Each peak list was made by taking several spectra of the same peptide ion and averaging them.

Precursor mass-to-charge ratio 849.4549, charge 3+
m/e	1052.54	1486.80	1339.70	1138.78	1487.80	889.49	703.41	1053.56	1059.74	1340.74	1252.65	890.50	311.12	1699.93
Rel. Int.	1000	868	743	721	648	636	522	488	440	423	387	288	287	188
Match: GNVGTAAYLNVFSSIYSVLSDLKK
Reliability: 0.90
Elemental formula: C116H184N28O36 | Bond coverage: 9 of 23 | Stretches of unproven order: G1-V3, G4-T5, A6-L9, N10-V11, S14-I15, S17-V18, L19-K24
Interpreted peaks:
y9+: 1052.54
y13+: 1486.80
y12+: 1339.70
y21++: 1138.78
y13+ 13C: 1487.80
y8+: 889.49
y6+: 703.41
y9+ 13C: 1053.56
y19++: 1059.74
y12+ 13C: 1340.74
y11+: 1252.65
y8+ 13C: 890.50
b4-NH3+: 311.12
y15+: 1699.93

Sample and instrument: The sample was taken from Zea mays. Tandem mass spectra were obtained by HCD. Fragment tolerance: 0.5 m/z.